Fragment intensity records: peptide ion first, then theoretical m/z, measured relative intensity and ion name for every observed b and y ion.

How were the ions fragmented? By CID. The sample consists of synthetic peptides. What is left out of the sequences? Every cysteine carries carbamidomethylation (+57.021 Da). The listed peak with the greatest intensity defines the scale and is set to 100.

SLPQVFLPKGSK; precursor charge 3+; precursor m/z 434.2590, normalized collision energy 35
147.113	1	y1
201.123	9	b2
258.661	1	y5(2+)
298.176	1	b3
315.203	1	y6(2+)
388.737	1	y7(2+)
419.261	1	y4
426.235	1	b4
502.300	1	y9(2+)
516.314	1	y5
525.303	1	b5
534.316	1	b10(2+)
550.827	100	y10(2+)
607.369	1	y11(2+)
629.398	1	y6
672.372	1	b6
776.466	1	y7
785.456	1	b7
875.535	1	y8

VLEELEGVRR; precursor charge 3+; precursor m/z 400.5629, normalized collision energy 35
166.114	1	y2(2+)
175.119	1	y1
213.160	9	b2
244.159	1	y4(2+)
308.680	1	y5(2+)
331.220	1	y2
342.202	1	b3
365.222	2	y6(2+)
429.743	5	y7(2+)
430.288	1	y3
471.245	1	b4
487.310	1	y4
494.265	100	y8(2+)
513.285	1	b9(2+)
550.807	20	y9(2+)
616.353	1	y5
713.372	1	b6
770.393	1	b7

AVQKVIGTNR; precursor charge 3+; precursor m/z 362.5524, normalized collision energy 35
145.085	1	y2(2+)
171.113	21	b2
175.119	1	y1
195.608	1	y3(2+)
214.137	1	b4(2+)
224.119	2	y4(2+)
263.671	3	b5(2+)
280.661	4	y5(2+)
289.162	2	y2
299.171	2	b3
320.213	13	b6(2+)
330.195	1	y6(2+)
348.724	2	b7(2+)
390.210	2	y3
394.243	8	y7(2+)
399.248	1	b8(2+)
427.266	1	b4
447.231	23	y4
456.269	1	b9(2+)
458.272	100	y8(2+)
507.806	4	y9(2+)
526.335	10	b5
560.315	3	y5
639.419	2	b6
659.383	1	y6
696.440	1	b7

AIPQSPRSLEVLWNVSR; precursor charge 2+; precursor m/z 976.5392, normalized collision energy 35
282.181	1	b3
361.219	4	y3
410.240	1	b4
419.233	4	b8(2+)
475.262	14	y4
497.272	3	b5
501.772	2	y8(2+)
540.296	2	b10(2+)
558.314	2	y9(2+)
589.830	4	b11(2+)
594.325	4	b6
646.372	8	b12(2+)
661.342	29	y5
728.407	48	y12(2+)
739.412	3	b13(2+)
750.426	15	b7
771.923	13	y13(2+)
774.426	28	y6
796.433	8	b14(2+)
835.952	8	y14(2+)
837.458	18	b8
845.967	21	b15(2+)
873.494	100	y7
941.021	62	y16(2+)
950.542	18	b9
1002.537	17	y8
1079.584	76	b10
1115.621	27	y9
1178.653	18	b11
1202.653	51	y10
1291.737	37	b12
1358.754	1	y11
1455.807	4	y12
1477.816	15	b13
1542.839	2	y13
1591.859	9	b14
1690.927	9	b15
1767.950	1	y15
1777.960	11	b16

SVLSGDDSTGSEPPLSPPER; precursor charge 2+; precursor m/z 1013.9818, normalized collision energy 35
300.192	1	b3
304.162	1	y2
387.224	1	b4
401.214	1	y3
444.245	1	b5
498.267	48	y4
559.272	1	b6
583.296	1	y11(2+)
585.299	19	y5
633.820	1	y12(2+)
674.299	1	b7
698.383	1	y6
734.849	1	y14(2+)
761.331	1	b8
792.363	1	y15(2+)
795.436	3	y7
820.874	1	y16(2+)
862.379	2	b9
864.390	5	y17(2+)
892.489	100	y8
919.400	2	b10
920.932	7	y18(2+)
970.466	2	y19(2+)
1006.432	1	b11
1021.531	4	y9
1108.563	4	y10
1135.475	40	b12
1165.585	8	y11
1232.528	1	b13
1266.632	3	y12
1329.580	1	b14
1353.664	3	y13
1442.665	14	b15
1468.691	2	y14
1529.697	47	b16
1583.718	1	y15
1626.749	1	b17
1640.740	2	y16
1723.802	1	b18
1727.772	1	y17
1840.856	1	y18
1852.845	1	b19

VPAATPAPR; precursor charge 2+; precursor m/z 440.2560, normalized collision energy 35
175.119	2	y1
197.128	7	b2
220.634	1	y4(2+)
268.166	4	b3
271.158	1	y5(2+)
272.172	6	y2
306.677	1	y6(2+)
339.203	7	b4
342.195	1	y7(2+)
343.209	2	y3
390.722	100	y8(2+)
541.309	20	y5
608.340	1	b7
612.346	14	y6
683.383	25	y7
705.393	1	b8
780.436	3	y8

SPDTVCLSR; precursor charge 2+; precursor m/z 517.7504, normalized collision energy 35
175.119	4	y1
185.092	9	b2
262.151	15	y2
268.136	1	y4(2+)
300.119	19	b3
317.671	5	y5(2+)
368.195	1	y6(2+)
375.235	17	y3
401.167	20	b4
425.708	7	y7(2+)
474.234	67	y8(2+)
500.235	48	b5
535.266	100	y4
634.334	59	y5
660.266	5	b6
735.382	44	y6
773.350	6	b7
850.409	46	y7
860.382	3	b8
947.461	1	y8

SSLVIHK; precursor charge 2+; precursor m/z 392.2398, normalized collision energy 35
147.113	37	y1
175.071	39	b2
284.172	24	y2
288.155	35	b3
305.208	53	y5(2+)
319.187	9	b6(2+)
348.724	35	y6(2+)
387.224	3	b4
397.256	20	y3
496.324	84	y4
500.308	13	b5
609.408	100	y5
637.367	36	b6
696.440	8	y6

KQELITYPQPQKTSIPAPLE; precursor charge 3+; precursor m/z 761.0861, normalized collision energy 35
250.147	1	b4(2+)
257.161	1	b2
261.145	2	y2
357.213	1	b6(2+)
358.197	16	y3
386.203	1	b3
429.234	1	y4
478.277	1	y9(2+)
487.271	1	b8(2+)
499.287	1	b4
526.287	30	y5
542.306	1	y10(2+)
551.301	3	b9(2+)
590.832	7	y11(2+)
599.827	1	b10(2+)
612.372	4	b5
639.371	2	y6
663.856	1	b11(2+)
703.388	5	y13(2+)
713.419	3	b6
726.403	3	y7
778.428	1	b13(2+)
784.920	1	y14(2+)
821.944	4	b14(2+)
827.451	1	y8
835.443	2	y15(2+)
876.483	9	b7
878.486	100	b15(2+)
927.012	2	b16(2+)
948.527	1	y17(2+)
955.546	1	y9
962.531	67	b17(2+)
973.535	1	b8
1011.057	2	b18(2+)
1067.599	10	b19(2+)
1077.078	2	y19(2+)
1083.604	1	y10
1101.594	4	b9
1180.657	4	y11
1198.647	1	b10
1308.716	1	y12
1326.705	1	b11
1405.769	1	y13

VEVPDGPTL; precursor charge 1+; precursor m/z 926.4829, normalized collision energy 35
328.187	1	b3
330.202	2	y3
387.224	3	y4
425.239	1	b4
502.251	1	y5
540.266	2	b5
597.288	5	b6
599.304	100	y6
694.341	1	b7
698.372	21	y7
795.388	7	b8
827.415	1	y8

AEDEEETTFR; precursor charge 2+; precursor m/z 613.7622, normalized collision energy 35
175.119	3	y1
201.087	18	b2
316.114	15	b3
322.187	22	y2
327.166	1	y5(2+)
391.688	1	y6(2+)
423.235	34	y3
445.157	19	b4
456.209	1	y7(2+)
513.722	12	y8(2+)
524.283	51	y4
574.199	21	b5
578.244	9	y9(2+)
653.325	57	y5
703.242	20	b6
782.368	57	y6
804.289	13	b7
905.337	7	b8
911.411	24	y7
1026.438	100	y8
1052.406	6	b9
1155.480	1	y9